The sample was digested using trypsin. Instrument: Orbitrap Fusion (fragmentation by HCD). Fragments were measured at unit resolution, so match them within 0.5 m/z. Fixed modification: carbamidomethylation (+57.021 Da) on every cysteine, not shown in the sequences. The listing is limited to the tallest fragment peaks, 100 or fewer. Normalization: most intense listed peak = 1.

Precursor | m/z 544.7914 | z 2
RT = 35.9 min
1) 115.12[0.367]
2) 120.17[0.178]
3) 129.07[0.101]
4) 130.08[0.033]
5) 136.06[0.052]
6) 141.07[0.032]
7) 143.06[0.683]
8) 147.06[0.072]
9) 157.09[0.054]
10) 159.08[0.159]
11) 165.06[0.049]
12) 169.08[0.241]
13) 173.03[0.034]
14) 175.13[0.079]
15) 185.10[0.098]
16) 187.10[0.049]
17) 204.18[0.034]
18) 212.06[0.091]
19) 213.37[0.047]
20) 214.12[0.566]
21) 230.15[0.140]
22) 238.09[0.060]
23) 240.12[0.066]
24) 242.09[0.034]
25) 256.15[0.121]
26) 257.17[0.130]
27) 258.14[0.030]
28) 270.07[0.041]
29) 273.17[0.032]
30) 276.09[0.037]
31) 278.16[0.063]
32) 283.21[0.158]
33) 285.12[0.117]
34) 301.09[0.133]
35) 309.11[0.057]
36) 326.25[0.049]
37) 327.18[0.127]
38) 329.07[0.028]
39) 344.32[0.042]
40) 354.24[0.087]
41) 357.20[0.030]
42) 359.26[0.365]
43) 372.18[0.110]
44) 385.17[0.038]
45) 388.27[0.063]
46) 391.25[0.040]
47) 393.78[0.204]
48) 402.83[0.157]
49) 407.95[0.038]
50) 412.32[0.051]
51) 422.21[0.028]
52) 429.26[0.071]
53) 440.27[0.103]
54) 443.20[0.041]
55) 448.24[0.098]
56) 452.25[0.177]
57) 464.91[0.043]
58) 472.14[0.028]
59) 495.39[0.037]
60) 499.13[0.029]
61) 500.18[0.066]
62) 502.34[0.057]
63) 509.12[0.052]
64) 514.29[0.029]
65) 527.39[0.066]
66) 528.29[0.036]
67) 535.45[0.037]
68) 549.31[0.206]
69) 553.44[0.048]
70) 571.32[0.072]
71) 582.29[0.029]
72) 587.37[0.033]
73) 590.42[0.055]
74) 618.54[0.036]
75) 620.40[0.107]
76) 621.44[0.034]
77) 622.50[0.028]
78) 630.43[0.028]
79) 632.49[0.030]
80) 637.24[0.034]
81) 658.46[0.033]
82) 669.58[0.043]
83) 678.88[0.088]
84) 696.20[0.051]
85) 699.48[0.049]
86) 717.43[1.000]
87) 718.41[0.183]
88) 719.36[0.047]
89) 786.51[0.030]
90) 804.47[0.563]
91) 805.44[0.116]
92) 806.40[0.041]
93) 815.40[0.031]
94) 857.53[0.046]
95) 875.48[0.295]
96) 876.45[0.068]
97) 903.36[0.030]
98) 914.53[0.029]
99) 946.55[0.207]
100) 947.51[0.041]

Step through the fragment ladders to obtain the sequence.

The precursor has m/z 544.7914 and charge 2+, which gives a neutral mass of 1087.568 Da.

y ions in order from the C-terminus, measured from water plus a proton (19.018):
y1 147.06: +128.04 = K/Q
y2 278.16: +131.10 = M
y3 391.25: +113.09 = L/I
y4 448.24: +56.99 = G
y5 549.31: +101.07 = T
y6 620.40: +71.09 = A
y7 717.43: +97.03 = P
y8 804.47: +87.04 = S
y9 875.48: +71.01 = A
y10 946.55: +71.07 = A
Delta mass, final y ion to intact peptide (MH+): 142.03 = a mass that would fit A + A

From the N-terminus, the b series, with one proton (1.007) as its origin:
b2 143.06: +142.05 = a mass that would fit A + A
b3 214.12: +71.06 = A
b4 285.12: +71.00 = A
b5 372.18: +87.06 = S

Combined: (142.05 Da)AASPATGLM(K/Q). These steps give only the mass of each gap. Any L could be I.

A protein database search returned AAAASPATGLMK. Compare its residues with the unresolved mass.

Gap 142.05 -> AA (142.074)
Calculated mass 1087.570 Da; observed 1087.568 Da.

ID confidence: 0.99
Ions assigned: 115.12 a2, 129.07 y1-H2O, 143.06 b2, 147.06 y1, 214.12 b3, 257.17 a4, 278.16 y2, 285.12 b4, 354.24 b5-H2O, 359.26 y7^2+, 372.18 b5, 391.25 y3, 402.83 y8^2+, 448.24 y4, 549.31 y5, 620.40 y6, 621.44 y6 13C, 699.48 y7-H2O, 717.43 y7, 718.41 y7 13C, 786.51 y8-H2O, 804.47 y8, 805.44 y8 13C, 857.53 y9-H2O, 875.48 y9, 876.45 y9 13C, 914.53 a11, 946.55 y10, 947.51 y10 13C